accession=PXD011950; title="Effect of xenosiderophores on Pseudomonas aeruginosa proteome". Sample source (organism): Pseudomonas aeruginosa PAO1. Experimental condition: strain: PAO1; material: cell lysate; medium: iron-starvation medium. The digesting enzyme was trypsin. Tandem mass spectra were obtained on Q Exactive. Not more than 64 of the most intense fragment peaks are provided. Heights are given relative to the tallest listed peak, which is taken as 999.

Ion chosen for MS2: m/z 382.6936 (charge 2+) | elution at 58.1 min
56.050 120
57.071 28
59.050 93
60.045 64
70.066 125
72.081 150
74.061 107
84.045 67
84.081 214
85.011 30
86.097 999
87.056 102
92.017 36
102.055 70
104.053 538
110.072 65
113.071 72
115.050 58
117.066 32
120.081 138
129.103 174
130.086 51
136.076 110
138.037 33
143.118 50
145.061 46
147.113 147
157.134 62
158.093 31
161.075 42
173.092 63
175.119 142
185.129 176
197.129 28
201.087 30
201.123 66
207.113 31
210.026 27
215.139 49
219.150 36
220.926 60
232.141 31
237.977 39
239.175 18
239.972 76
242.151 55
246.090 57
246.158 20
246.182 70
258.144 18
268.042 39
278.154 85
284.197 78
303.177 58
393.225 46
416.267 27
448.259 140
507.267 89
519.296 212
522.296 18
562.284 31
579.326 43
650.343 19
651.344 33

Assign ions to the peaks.
y1 +K 147.11, y2 +M 278.15, y4 +GL 448.26, y5 +A 519.30, b2 +GG 115.05, b3 +M 246.09, y1-H2O 129.10, y1-NH3 130.09, a2 87.06, int AGL 242.15, imm. K-NH3 84.08, imm. L/I 86.10, imm. M 104.05

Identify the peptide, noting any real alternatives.
GGMAGLMK - 98%

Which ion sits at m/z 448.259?
The ion y4 gives the peak at m/z 448.259; it corresponds to the last 4 residues (GLMK), charge 1+.

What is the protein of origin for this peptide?
Nucleoid-associated protein PA1533 (PA1533, Q9I3I0), residues 4 to 11.

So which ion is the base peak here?
The peak at m/z 86.097 is imm. L/I: the immonium ion of leucine or isoleucine.